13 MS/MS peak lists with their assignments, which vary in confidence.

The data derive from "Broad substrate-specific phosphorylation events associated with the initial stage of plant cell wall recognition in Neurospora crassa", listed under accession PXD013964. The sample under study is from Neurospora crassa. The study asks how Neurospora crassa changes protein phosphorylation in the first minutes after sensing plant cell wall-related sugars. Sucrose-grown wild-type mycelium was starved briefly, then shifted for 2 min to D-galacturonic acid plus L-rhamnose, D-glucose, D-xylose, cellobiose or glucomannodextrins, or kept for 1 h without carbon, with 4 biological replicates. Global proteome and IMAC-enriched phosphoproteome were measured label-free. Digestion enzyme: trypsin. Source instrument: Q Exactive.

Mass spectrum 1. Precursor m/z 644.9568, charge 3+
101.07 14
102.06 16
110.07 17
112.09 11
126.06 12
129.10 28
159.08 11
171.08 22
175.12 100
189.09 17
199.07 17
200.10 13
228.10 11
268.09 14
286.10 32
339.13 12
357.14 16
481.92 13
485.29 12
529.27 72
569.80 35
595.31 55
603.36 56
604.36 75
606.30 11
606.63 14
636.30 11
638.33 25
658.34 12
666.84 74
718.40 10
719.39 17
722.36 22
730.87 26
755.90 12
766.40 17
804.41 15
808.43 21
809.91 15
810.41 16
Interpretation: ESSAQGHSSRPIS[+79.9663]PAADR
Estimated confidence: 95%
Modified residues: phosphorylation on S13 | Protein: Cell division control protein 10 (NCU03515, Q1K4P2)
Peak labels:
101.07 14 immonium Q
102.06 16 a1
110.07 17 immonium H
112.09 11 immonium R-17
126.06 12 n/a
129.10 28 n/a
159.08 11 int SA
171.08 22 n/a
175.12 100 y1
189.09 17 a2
199.07 17 b2-18
200.10 13 int AQ
228.10 11 n/a
268.09 14 n/a
286.10 32 b3-18
339.13 12 n/a
357.14 16 b4-18
481.92 13 n/a
485.29 12 n/a
529.27 72 y5
569.80 35 y11-98^2
595.31 55 n/a
603.36 56 n/a
604.36 75 n/a
606.30 11 n/a
606.63 14 n/a
636.30 11 n/a
638.33 25 y12-98^2
658.34 12 n/a
666.84 74 y13-98^2
718.40 10 n/a
719.39 17 n/a
722.36 22 n/a
730.87 26 y14-98^2
755.90 12 n/a
766.40 17 y15-98^2
804.41 15 n/a
808.43 21 y8-98
809.91 15 y16-98^2
810.41 16 y16-98^2+i

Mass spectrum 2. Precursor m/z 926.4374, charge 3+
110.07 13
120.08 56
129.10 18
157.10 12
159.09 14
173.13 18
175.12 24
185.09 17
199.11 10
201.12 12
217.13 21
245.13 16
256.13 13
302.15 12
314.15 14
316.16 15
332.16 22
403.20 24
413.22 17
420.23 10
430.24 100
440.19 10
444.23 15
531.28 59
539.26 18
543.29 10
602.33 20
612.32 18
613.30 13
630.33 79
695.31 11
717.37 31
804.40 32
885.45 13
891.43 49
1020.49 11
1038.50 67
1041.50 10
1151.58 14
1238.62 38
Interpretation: SPFAQVPGTSS[+79.9663]PFGVSIFSSWTPTGR
Estimated confidence: 80%
Next best: SPFAQVPGTS[+79.9663]SPFGVSIFSSWTPTGR (20%)
The fragments leave the site open.
Protein: RNA binding protein Jsn1 (NCU06199, Q7SBC4)
Peak labels, taking the likeliest candidate:
110.07 13 n/a
120.08 56 immonium F
129.10 18 n/a
157.10 12 a2
159.09 14 immonium W
173.13 18 int SI-28
175.12 24 y1
185.09 17 b2
199.11 10 int TP
201.12 12 int SI
217.13 21 int PF-28
245.13 16 int PF
256.13 13 int PGT
302.15 12 int PFG
314.15 14 b3-18
316.16 15 y3-17
332.16 22 b3
403.20 24 b4
413.22 17 y4-17
420.23 10 n/a
430.24 100 y4
440.19 10 n/a
444.23 15 int PFAQ
531.28 59 n/a
539.26 18 n/a
543.29 10 int PFAQV
602.33 20 a6
612.32 18 b6-18
613.30 13 b6-17
630.33 79 b6
695.31 11 n/a
717.37 31 y6
804.40 32 y7
885.45 13 b9
891.43 49 y8
1020.49 11 y9-18
1038.50 67 y9
1041.50 10 b11-98
1151.58 14 y10
1238.62 38 y11

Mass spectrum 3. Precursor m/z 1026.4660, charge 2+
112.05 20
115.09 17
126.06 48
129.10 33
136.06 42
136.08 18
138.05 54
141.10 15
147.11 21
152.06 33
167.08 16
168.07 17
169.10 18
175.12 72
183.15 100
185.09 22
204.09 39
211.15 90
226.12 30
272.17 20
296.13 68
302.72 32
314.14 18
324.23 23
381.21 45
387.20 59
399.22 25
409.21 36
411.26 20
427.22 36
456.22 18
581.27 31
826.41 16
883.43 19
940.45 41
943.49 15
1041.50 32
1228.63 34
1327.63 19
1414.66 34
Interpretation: ESPIISSAQTGGPSSVS[+79.9663]PDR
Estimated confidence: 95%
Modified residues: phosphorylation on S17 | Protein: DUF7603 domain-containing protein (NCU02049, Q7SF29)
Peak labels:
112.05 20 n/a
115.09 17 n/a
126.06 48 n/a
129.10 33 n/a
136.06 42 n/a
136.08 18 n/a
138.05 54 n/a
141.10 15 n/a
147.11 21 n/a
152.06 33 n/a
167.08 16 n/a
168.07 17 n/a
169.10 18 n/a
175.12 72 y1
183.15 100 n/a
185.09 22 n/a
204.09 39 n/a
211.15 90 n/a
226.12 30 n/a
272.17 20 n/a
296.13 68 b3-18
302.72 32 n/a
314.14 18 b3
324.23 23 int PII
381.21 45 n/a
387.20 59 y3
399.22 25 a4
409.21 36 b4-18
411.26 20 int SPII
427.22 36 b4
456.22 18 y4-98
581.27 31 n/a
826.41 16 y8-98
883.43 19 y9-98
940.45 41 y10-98
943.49 15 n/a
1041.50 32 y11-98
1228.63 34 n/a
1327.63 19 y14-98
1414.66 34 y15-98

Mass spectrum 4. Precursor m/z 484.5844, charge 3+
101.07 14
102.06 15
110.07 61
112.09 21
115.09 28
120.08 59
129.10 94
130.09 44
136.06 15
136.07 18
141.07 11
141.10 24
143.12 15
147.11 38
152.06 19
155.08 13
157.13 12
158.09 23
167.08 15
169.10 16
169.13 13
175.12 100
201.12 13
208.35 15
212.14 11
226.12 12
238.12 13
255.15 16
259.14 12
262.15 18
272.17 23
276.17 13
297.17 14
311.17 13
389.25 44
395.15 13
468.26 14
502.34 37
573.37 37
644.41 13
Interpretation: GRT[+79.9663]PGTGTAAILTR
Estimated confidence: 95%
Modified residues: phosphorylation on T3 | Protein: Proteasome subunit alpha type (pca-4, U9W2Y4)
Peak labels:
101.07 14 n/a
102.06 15 n/a
110.07 61 n/a
112.09 21 immonium R-17
115.09 28 n/a
120.08 59 n/a
129.10 94 n/a
130.09 44 n/a
136.06 15 n/a
136.07 18 n/a
141.07 11 n/a
141.10 24 n/a
143.12 15 n/a
147.11 38 n/a
152.06 19 n/a
155.08 13 n/a
157.13 12 n/a
158.09 23 y1-17
167.08 15 n/a
169.10 16 n/a
169.13 13 n/a
175.12 100 y1
201.12 13 n/a
208.35 15 n/a
212.14 11 n/a
226.12 12 n/a
238.12 13 n/a
255.15 16 n/a
259.14 12 y2-17
262.15 18 n/a
272.17 23 n/a
276.17 13 y2
297.17 14 b3-98
311.17 13 n/a
389.25 44 y3
395.15 13 b3
468.26 14 n/a
502.34 37 y4
573.37 37 y5
644.41 13 y6

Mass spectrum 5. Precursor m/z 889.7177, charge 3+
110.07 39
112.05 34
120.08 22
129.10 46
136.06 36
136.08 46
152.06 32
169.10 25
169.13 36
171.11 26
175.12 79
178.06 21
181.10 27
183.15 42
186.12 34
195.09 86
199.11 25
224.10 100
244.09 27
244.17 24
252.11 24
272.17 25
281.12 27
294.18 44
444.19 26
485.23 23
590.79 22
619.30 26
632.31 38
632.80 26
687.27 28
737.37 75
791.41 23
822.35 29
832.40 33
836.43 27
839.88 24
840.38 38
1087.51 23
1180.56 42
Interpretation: S[+79.9663]PGGYQDIPTPIT[+79.9663]PNHNVAMNQR
Estimated confidence: 98%
Modified residues: phosphorylation on S1 and phosphorylation on T13 | Protein: C2 domain-containing protein (NCU09847, V5INI3)
Peak labels:
110.07 39 immonium H
112.05 34 n/a
120.08 22 n/a
129.10 46 n/a
136.06 36 n/a
136.08 46 immonium Y
152.06 32 n/a
169.10 25 n/a
169.13 36 n/a
171.11 26 int VA
175.12 79 y1
178.06 21 n/a
181.10 27 int PT-18
183.15 42 n/a
186.12 34 n/a
195.09 86 n/a
199.11 25 int PT
224.10 100 b3-98
244.09 27 int QD
244.17 24 n/a
252.11 24 int NH
272.17 25 n/a
281.12 27 b4-98
294.18 44 n/a
444.19 26 b5-98
485.23 23 y8^2
590.79 22 y10^2
619.30 26 y5
632.31 38 y11-98^2
632.80 26 n/a
687.27 28 b7-98
737.37 75 y13-98^2
791.41 23 n/a
822.35 29 n/a
832.40 33 y7
836.43 27 y15-98^2
839.88 24 n/a
840.38 38 n/a
1087.51 23 n/a
1180.56 42 y10

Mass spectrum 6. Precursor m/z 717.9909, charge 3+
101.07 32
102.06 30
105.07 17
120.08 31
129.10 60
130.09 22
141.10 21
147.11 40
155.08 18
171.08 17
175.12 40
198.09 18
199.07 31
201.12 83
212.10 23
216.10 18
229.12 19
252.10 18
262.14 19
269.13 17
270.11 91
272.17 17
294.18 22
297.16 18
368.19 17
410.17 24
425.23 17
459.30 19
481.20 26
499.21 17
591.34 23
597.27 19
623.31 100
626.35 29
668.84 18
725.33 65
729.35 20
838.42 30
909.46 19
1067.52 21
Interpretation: SQS[+79.9663]AAGIPDPGDEEKGETKR
Estimated confidence: 55%
Next best: S[+79.9663]QSAAGIPDPGDEEKGETKR (5%)
The fragments leave the site open.
Peak labels, taking the likeliest candidate:
101.07 32 immonium Q
102.06 30 immonium E
105.07 17 n/a
120.08 31 n/a
129.10 60 n/a
130.09 22 n/a
141.10 21 n/a
147.11 40 n/a
155.08 18 n/a
171.08 17 n/a
175.12 40 y1
198.09 18 b2-18
199.07 31 b2-17
201.12 83 n/a
212.10 23 n/a
216.10 18 b2
229.12 19 n/a
252.10 18 n/a
262.14 19 n/a
269.13 17 n/a
270.11 91 n/a
272.17 17 n/a
294.18 22 n/a
297.16 18 n/a
368.19 17 n/a
410.17 24 n/a
425.23 17 n/a
459.30 19 n/a
481.20 26 n/a
499.21 17 n/a
591.34 23 n/a
597.27 19 n/a
623.31 100 y11^2
626.35 29 n/a
668.84 18 n/a
725.33 65 n/a
729.35 20 y13^2
838.42 30 n/a
909.46 19 n/a
1067.52 21 n/a

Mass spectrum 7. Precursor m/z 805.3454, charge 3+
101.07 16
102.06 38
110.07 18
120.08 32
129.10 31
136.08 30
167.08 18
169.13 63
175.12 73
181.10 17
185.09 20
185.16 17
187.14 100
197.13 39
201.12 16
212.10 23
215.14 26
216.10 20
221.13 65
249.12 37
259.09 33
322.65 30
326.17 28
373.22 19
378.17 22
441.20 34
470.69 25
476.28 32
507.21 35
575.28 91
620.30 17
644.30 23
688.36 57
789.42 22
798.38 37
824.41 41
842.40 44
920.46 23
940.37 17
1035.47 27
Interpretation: TFEEILGDEPVEDPTS[+79.9663]PSTDR
Estimated confidence: 90%
Modified residues: phosphorylation on S16 | Protein: NTF2 domain-containing protein (NCU09259, Q7SF51)
Peak labels:
101.07 16 n/a
102.06 38 immonium E
110.07 18 n/a
120.08 32 immonium F
129.10 31 n/a
136.08 30 n/a
167.08 18 n/a
169.13 63 n/a
175.12 73 y1
181.10 17 n/a
185.09 20 n/a
185.16 17 n/a
187.14 100 n/a
197.13 39 n/a
201.12 16 n/a
212.10 23 n/a
215.14 26 n/a
216.10 20 n/a
221.13 65 a2
249.12 37 b2
259.09 33 n/a
322.65 30 y6-98^2
326.17 28 int EPV
373.22 19 n/a
378.17 22 b3
441.20 34 int DEPV
470.69 25 y8^2
476.28 32 n/a
507.21 35 b4
575.28 91 y5
620.30 17 b5
644.30 23 y6-98
688.36 57 n/a
789.42 22 n/a
798.38 37 n/a
824.41 41 n/a
842.40 44 y8-98
920.46 23 n/a
940.37 17 y8
1035.47 27 n/a

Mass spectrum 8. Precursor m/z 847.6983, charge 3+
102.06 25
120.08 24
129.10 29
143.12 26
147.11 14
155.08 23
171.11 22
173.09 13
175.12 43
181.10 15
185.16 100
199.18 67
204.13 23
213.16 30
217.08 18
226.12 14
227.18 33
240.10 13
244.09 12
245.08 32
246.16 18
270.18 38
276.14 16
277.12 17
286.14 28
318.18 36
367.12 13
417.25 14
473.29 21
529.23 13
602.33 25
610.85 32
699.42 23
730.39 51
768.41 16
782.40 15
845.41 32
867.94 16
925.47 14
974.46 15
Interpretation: ILEDGTEELGDLS[+79.9663]DEDGAENLAR
Estimated confidence: 85%
Next best: ILEDGT[+79.9663]EELGDLSDEDGAENLAR (5%)
The fragments leave the site open.
Modified residues: phosphorylation on S13 | Protein: Dynactin subunit (NCU16400, V5IQ39)
Peak labels, taking the likeliest candidate:
102.06 25 immonium E
120.08 24 n/a
129.10 29 n/a
143.12 26 n/a
147.11 14 n/a
155.08 23 n/a
171.11 22 n/a
173.09 13 n/a
175.12 43 y1
181.10 15 n/a
185.16 100 n/a
199.18 67 a2
204.13 23 n/a
213.16 30 n/a
217.08 18 n/a
226.12 14 n/a
227.18 33 b2
240.10 13 n/a
244.09 12 int DGA
245.08 32 n/a
246.16 18 y2
270.18 38 n/a
276.14 16 n/a
277.12 17 n/a
286.14 28 int LGD
318.18 36 n/a
367.12 13 n/a
417.25 14 n/a
473.29 21 y4
529.23 13 n/a
602.33 25 y5
610.85 32 n/a
699.42 23 n/a
730.39 51 y7
768.41 16 n/a
782.40 15 n/a
845.41 32 y8
867.94 16 n/a
925.47 14 n/a
974.46 15 y9

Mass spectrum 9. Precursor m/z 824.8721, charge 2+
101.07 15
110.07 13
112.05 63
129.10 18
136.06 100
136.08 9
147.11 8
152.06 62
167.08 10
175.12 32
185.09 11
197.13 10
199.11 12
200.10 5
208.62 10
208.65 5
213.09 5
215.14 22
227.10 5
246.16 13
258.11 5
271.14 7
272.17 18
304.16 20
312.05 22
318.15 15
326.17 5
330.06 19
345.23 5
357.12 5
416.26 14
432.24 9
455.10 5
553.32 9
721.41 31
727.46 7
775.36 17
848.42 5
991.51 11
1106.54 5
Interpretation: ELTTDSNS[+79.9663]PAHAVAR
Estimated confidence: 65%
Next best: ELTTDS[+79.9663]NSPAHAVAR (30%)
The fragments leave the site open.
Protein: RGS domain-containing protein (NCU08343, Q7SGS0)
Peak labels, taking the likeliest candidate:
101.07 15 n/a
110.07 13 immonium H
112.05 63 n/a
129.10 18 n/a
136.06 100 n/a
136.08 9 n/a
147.11 8 n/a
152.06 62 n/a
167.08 10 n/a
175.12 32 y1
185.09 11 n/a
197.13 10 n/a
199.11 12 n/a
200.10 5 n/a
208.62 10 n/a
208.65 5 n/a
213.09 5 n/a
215.14 22 a2
227.10 5 n/a
246.16 13 y2
258.11 5 n/a
271.14 7 n/a
272.17 18 n/a
304.16 20 n/a
312.05 22 n/a
318.15 15 n/a
326.17 5 b3-18
330.06 19 n/a
345.23 5 y3
357.12 5 n/a
416.26 14 y4
432.24 9 n/a
455.10 5 n/a
553.32 9 y5
721.41 31 y7
727.46 7 n/a
775.36 17 n/a
848.42 5 n/a
991.51 11 y10-98
1106.54 5 y11-98

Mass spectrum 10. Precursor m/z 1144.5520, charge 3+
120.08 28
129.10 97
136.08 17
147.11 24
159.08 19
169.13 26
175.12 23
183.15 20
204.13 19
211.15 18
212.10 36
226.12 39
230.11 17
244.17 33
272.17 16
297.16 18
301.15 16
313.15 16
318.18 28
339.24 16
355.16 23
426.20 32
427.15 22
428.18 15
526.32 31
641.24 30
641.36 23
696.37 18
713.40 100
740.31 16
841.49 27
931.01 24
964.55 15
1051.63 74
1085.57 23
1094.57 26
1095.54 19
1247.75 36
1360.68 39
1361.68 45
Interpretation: ASATDSANES[+79.9663]ESAAAKPQEASTPVPIKPQAVNGK
Estimated confidence: 35%
Next best: ASATDSANESES[+79.9663]AAAKPQEASTPVPIKPQAVNGK (25%); ASATDS[+79.9663]ANESESAAAKPQEASTPVPIKPQAVNGK (10%); ASATDSANESESAAAKPQEAST[+79.9663]PVPIKPQAVNGK (10%)
The fragments leave the site open.
Peak labels, taking the likeliest candidate:
120.08 28 n/a
129.10 97 y1-18
136.08 17 n/a
147.11 24 y1
159.08 19 b2
169.13 26 n/a
175.12 23 n/a
183.15 20 int PI-28
204.13 19 y2
211.15 18 int PI
212.10 36 b3-18
226.12 39 int PQ
230.11 17 b3
244.17 33 n/a
272.17 16 n/a
297.16 18 int PQA
301.15 16 y3-17
313.15 16 b4-18
318.18 28 y3
339.24 16 int PIK
355.16 23 int PQE
426.20 32 int PQEA
427.15 22 n/a
428.18 15 b5-18
526.32 31 y10^2
641.24 30 n/a
641.36 23 n/a
696.37 18 y7-17
713.40 100 y7
740.31 16 n/a
841.49 27 y8
931.01 24 y18^2
964.55 15 n/a
1051.63 74 y10
1085.57 23 n/a
1094.57 26 n/a
1095.54 19 n/a
1247.75 36 y12
1360.68 39 n/a
1361.68 45 n/a

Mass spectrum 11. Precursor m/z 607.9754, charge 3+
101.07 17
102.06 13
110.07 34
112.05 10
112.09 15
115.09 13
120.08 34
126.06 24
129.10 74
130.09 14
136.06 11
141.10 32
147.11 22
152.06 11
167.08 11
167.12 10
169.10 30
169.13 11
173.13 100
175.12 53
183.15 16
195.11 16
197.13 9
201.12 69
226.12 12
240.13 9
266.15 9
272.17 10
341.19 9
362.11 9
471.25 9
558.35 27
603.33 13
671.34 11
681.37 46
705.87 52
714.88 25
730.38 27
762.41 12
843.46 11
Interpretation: TVIPQQHRT[+79.9663]PPQPSR
Estimated confidence: 85%
Modified residues: phosphorylation on T9 | Protein: ADF-H domain-containing protein (NCU00432, U9W3H7)
Peak labels:
101.07 17 immonium Q
102.06 13 n/a
110.07 34 immonium H
112.05 10 n/a
112.09 15 immonium R-17
115.09 13 n/a
120.08 34 n/a
126.06 24 n/a
129.10 74 n/a
130.09 14 n/a
136.06 11 n/a
141.10 32 n/a
147.11 22 n/a
152.06 11 n/a
167.08 11 n/a
167.12 10 int PP-28
169.10 30 n/a
169.13 11 n/a
173.13 100 a2
175.12 53 y1
183.15 16 n/a
195.11 16 int PP
197.13 9 n/a
201.12 69 b2
226.12 12 int PQ
240.13 9 n/a
266.15 9 n/a
272.17 10 n/a
341.19 9 y6^2
362.11 9 n/a
471.25 9 n/a
558.35 27 n/a
603.33 13 n/a
671.34 11 n/a
681.37 46 y6
705.87 52 y12-98^2
714.88 25 n/a
730.38 27 n/a
762.41 12 y13-98^2
843.46 11 n/a

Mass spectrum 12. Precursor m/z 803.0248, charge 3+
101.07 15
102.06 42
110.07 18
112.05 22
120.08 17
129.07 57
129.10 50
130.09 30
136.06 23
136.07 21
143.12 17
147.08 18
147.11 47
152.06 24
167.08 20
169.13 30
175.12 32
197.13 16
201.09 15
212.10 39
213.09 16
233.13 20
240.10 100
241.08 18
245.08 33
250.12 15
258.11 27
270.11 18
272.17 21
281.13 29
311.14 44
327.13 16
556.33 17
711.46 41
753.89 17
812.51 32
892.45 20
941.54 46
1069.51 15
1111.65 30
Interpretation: EQAES[+79.9663]PNDETDGIETPRPTIK
Estimated confidence: 80%
Next best: EQAESPNDET[+79.9663]DGIETPRPTIK (10%)
The fragments leave the site open.
Protein: Cell morphogenesis protein Sog2 (NCU03360, Q1K505)
Peak labels, taking the likeliest candidate:
101.07 15 immonium Q
102.06 42 a1
110.07 18 n/a
112.05 22 n/a
120.08 17 n/a
129.07 57 n/a
129.10 50 y1-18
130.09 30 y1-17
136.06 23 n/a
136.07 21 n/a
143.12 17 n/a
147.08 18 n/a
147.11 47 y1
152.06 24 n/a
167.08 20 n/a
169.13 30 n/a
175.12 32 n/a
197.13 16 n/a
201.09 15 int AE
212.10 39 int PN
213.09 16 n/a
233.13 20 n/a
240.10 100 b2-18
241.08 18 b2-17
245.08 33 int DE
250.12 15 n/a
258.11 27 b2
270.11 18 n/a
272.17 21 n/a
281.13 29 n/a
311.14 44 b3-18
327.13 16 int PND
556.33 17 y10^2
711.46 41 y6
753.89 17 n/a
812.51 32 y7
892.45 20 n/a
941.54 46 y8
1069.51 15 n/a
1111.65 30 y10

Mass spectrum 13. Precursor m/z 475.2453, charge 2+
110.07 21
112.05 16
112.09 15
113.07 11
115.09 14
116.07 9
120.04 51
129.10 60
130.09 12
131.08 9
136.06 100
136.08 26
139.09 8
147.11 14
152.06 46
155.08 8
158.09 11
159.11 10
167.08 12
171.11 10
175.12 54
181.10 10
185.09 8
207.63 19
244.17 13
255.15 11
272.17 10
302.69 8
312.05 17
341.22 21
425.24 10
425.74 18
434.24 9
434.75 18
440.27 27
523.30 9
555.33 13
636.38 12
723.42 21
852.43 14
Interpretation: KSLT[+79.9663]PAPR
Estimated confidence: 98%
Modified residues: phosphorylation on T4 | Protein: CENP-C homolog (cen-c, Q7RV28)
Peak labels:
110.07 21 n/a
112.05 16 n/a
112.09 15 immonium R-17
113.07 11 n/a
115.09 14 n/a
116.07 9 n/a
120.04 51 n/a
129.10 60 n/a
130.09 12 n/a
131.08 9 n/a
136.06 100 n/a
136.08 26 n/a
139.09 8 n/a
147.11 14 n/a
152.06 46 n/a
155.08 8 n/a
158.09 11 y1-17
159.11 10 n/a
167.08 12 n/a
171.11 10 n/a
175.12 54 y1
181.10 10 n/a
185.09 8 n/a
207.63 19 n/a
244.17 13 n/a
255.15 11 y2-17
272.17 10 y2
302.69 8 n/a
312.05 17 n/a
341.22 21 n/a
425.24 10 n/a
425.74 18 n/a
434.24 9 n/a
434.75 18 n/a
440.27 27 y4
523.30 9 y5-98
555.33 13 n/a
636.38 12 y6-98
723.42 21 y7-98
852.43 14 n/a